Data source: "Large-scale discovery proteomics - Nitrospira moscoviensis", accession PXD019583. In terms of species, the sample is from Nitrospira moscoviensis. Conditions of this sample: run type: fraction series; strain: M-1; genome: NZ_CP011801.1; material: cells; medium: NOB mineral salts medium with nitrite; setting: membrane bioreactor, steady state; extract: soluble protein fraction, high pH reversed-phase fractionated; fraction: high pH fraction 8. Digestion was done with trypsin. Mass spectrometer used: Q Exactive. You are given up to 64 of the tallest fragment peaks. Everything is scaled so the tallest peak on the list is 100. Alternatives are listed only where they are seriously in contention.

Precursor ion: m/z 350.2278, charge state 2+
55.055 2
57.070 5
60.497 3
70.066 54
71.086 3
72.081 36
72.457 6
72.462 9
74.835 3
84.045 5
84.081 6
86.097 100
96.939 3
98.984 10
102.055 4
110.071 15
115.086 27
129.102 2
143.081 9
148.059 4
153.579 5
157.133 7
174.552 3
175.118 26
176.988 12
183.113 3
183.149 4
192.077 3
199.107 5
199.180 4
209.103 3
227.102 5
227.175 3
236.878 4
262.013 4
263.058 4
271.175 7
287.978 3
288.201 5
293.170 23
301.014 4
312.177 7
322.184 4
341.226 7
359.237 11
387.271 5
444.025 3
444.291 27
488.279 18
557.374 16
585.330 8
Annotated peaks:
| m/z | ion |
|---|---|
| 175.118 | y1+ |
| 288.201 | y2+ |
| 387.271 | y3+ |
| 444.291 | y4+ |
| 557.374 | y5+ |
| 143.081 | b2+ |
| 271.175 | y2-NH3+ |
| 115.086 | a2+ |
| 341.226 | precursor-H2O++ |
| 72.081 | Imm-V |
| 86.097 | Imm-L/I |
Potential peptides:
* AALGVIR: 98%
Modifications: none
Molecular formula: C31H58N10O8
Monoisotopic mass: 698.4439 Da
Error: -4.1 ppm
Intensity explained: 49%
Cleavages seen: 5 of 6
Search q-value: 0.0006
Precursor neutral mass: 698.441 Da